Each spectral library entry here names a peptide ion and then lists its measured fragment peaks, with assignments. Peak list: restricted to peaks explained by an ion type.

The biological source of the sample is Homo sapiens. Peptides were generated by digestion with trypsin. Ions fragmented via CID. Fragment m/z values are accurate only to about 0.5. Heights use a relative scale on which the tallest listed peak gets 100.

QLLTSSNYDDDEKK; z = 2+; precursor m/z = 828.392
275.19 2 y2
338.22 2 b3-NH3
355.22 3 b3
404.19 4 y3
439.30 4 b4-NH3
519.19 3 y4
601.02 9 y10^2
630.39 2 b6
634.38 9 y5
651.67 11 y11^2
708.07 17 y12^2
749.36 6 y6
750.35 2 y6+i
819.74 100 prec-H2O^2
890.38 4 b8-NH3
891.53 2 b8-NH3+i
912.45 5 y7
913.35 2 y7+i
1022.39 2 b9
1026.40 8 y8
1027.46 2 y8+i
1113.54 6 y9
1114.46 5 y9+i
1119.59 5 b10-H2O
1200.57 16 y10
1201.50 5 y10+i
1234.64 2 b11-H2O
1235.63 3 b11-NH3
1236.57 2 b11-NH3+i
1252.58 2 b11
1301.56 10 y11
1302.68 9 y11+i
1363.63 2 b12-H2O
1396.66 3 y12-H2O
1414.70 4 y12
1415.67 3 y12+i
Confidence: confident